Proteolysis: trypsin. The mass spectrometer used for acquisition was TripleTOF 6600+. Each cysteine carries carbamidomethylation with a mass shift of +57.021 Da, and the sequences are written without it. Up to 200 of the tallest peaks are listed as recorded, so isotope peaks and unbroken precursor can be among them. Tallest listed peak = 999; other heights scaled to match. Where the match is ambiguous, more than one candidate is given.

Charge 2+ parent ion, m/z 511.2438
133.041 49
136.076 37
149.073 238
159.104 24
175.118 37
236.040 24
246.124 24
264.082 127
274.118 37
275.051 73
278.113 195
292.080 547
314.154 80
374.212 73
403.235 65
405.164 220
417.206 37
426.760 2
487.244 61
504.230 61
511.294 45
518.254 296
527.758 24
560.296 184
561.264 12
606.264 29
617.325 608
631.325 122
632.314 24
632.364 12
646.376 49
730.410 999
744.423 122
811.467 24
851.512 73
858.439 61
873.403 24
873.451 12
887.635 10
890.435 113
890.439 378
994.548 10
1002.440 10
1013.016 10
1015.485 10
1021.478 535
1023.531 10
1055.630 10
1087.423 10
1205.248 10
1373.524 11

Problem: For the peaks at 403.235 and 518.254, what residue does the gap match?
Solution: Here the gap is 115.019, a match for aspartate (D) with its residue mass of 115.027.

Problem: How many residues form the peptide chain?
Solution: It contains 8 residues.

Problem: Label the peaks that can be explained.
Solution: 133.041 [imm(C(cam))] | 175.118 [y1] | 264.082 [a2] | 292.080 [b2] | 403.235 [y3] | 405.164 [b3] | 504.230 [b4] | 518.254 [y4] | 617.325 [y5] | 730.410 [y6] | 873.403 [y7-NH3] | 890.439 [y7] | 1021.478 [prec]

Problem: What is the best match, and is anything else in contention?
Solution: MCLVDVER
ID confidence: secure

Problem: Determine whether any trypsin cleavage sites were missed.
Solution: Zero.